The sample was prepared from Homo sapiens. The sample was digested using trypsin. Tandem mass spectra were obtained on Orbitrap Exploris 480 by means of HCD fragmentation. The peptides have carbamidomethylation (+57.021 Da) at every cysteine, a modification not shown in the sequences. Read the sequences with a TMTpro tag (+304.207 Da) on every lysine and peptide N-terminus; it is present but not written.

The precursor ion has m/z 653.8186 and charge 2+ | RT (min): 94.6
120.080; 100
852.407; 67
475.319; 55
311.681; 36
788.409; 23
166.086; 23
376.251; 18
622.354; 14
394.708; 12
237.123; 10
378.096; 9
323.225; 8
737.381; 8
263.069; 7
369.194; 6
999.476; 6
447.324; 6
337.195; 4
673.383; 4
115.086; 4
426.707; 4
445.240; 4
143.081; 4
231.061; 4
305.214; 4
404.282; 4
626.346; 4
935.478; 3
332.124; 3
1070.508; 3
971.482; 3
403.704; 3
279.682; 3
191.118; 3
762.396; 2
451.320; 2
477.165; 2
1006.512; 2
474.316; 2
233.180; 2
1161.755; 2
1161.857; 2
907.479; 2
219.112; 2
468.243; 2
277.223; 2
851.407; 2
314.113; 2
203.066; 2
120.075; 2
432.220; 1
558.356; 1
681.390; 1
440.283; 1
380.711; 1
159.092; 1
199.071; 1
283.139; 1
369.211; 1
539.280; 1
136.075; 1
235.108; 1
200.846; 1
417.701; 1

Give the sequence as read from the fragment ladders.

The 2+ precursor at m/z 653.8186 corresponds to a neutral mass of 1305.623 Da.

b ions: N-terminus first, starting mass one proton (1.007):
b1 376.251: +375.244 = A with the terminal +304.21
b2 475.319: +99.068 = V
b3 622.354: +147.035 = M(+15.99)
b4 737.381: +115.027 = D
b5 852.407: +115.026 = D
b6 999.476: +147.069 = F
b7 1070.508: +71.032 = A
Remaining mass between the last b ion and MH+ - H2O: 218.11 = a gap that may be A + F (this step gives no order)

So far the sequence reads AVM(ox)DDFA<218.11>, with masses in place of the unread parts.

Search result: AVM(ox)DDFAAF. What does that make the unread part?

The gap of 218.11 is AF, calculated 218.106.
The peptide's calculated mass is 1305.624 Da.

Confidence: 0.99
Annotation: 115.086 [int. AA-CO]; 120.080 [Imm-F]; 143.081 [int. AA]; 166.086 [y1]; 203.066 [int. DD-CO]; 219.112 [y2-H2O]; 231.061 [int. DD]; 237.123 [y2]; 263.069 [int. M(ox)D]; 305.214 [intact tag]; 376.251 [b1]; 378.096 [int. M(ox)DD]; 447.324 [a2]; 475.319 [b2]; 477.165 [int. VM(ox)DD]; 558.356 [b3-CH4SO]; 622.354 [b3]; 673.383 [b4-CH4SO]; 737.381 [b4]; 788.409 [b5-CH4SO]; 852.407 [b5]; 935.478 [b6-CH4SO]; 971.482 [a6]; 999.476 [b6]; 1006.512 [b7-CH4SO]; 1070.508 [b7]